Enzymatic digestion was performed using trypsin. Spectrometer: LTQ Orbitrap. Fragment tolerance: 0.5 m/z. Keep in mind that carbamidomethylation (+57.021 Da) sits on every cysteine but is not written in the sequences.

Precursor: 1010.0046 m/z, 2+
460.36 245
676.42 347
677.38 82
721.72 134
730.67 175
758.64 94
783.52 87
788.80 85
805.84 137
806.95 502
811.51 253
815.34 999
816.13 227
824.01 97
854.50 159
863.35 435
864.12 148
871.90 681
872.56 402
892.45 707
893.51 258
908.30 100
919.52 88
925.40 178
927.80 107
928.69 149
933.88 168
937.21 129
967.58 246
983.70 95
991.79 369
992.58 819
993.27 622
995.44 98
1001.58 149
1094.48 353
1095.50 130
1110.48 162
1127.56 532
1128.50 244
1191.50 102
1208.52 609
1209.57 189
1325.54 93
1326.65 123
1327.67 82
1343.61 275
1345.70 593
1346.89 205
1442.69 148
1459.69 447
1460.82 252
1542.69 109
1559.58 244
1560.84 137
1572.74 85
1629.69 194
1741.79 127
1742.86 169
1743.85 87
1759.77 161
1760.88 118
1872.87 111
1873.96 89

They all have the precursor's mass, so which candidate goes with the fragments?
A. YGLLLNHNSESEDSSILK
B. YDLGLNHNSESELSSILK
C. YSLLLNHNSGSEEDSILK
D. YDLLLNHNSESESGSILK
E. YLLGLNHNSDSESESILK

E
Count the b and y ions that match: 15 for A, 10 for B, 8 for C, 8 for D and 24 for E.

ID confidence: 99%
Identified fragments: 460.36 (y4) | 676.42 (y6) | 892.45 (y8) | 1094.48 (y10) | 1208.52 (y11) | 1345.70 (y12) | 1459.69 (y13) | 1572.74 (y14) | 815.34 (y15^2) | 1742.86 (y16) | 871.90 (y16^2) | 928.69 (y17^2) | 811.51 (b7) | 925.40 (b8) | 1127.56 (b10) | 1343.61 (b12) | 1559.58 (b14) | 824.01 (b15^2) | 1759.77 (b16) | 1872.87 (b17) | 937.21 (b17^2) | 1191.50 (y11-NH3) | 1442.69 (y13-NH3) | 919.52 (y17-H2O^2) | 995.44 (b9-NH3) | 1110.48 (b10-NH3) | 1325.54 (b12-H2O) | 1326.65 (b12-NH3) | 1542.69 (b14-NH3) | 1741.79 (b16-H2O) | 783.52 (a7) | 1629.69 (y15 or b15-NH3) | 677.38 (y6 iso1) | 893.51 (y8 iso1) | 1095.50 (y10 iso1) | 1128.50 (b10 iso1) | 1209.57 (y11 iso1) | 1346.89 (y12 iso1) | 1460.82 (y13 iso1) | 1743.85 (y16 iso1) | 1760.88 (b16 iso1) | 1873.96 (b17 iso1)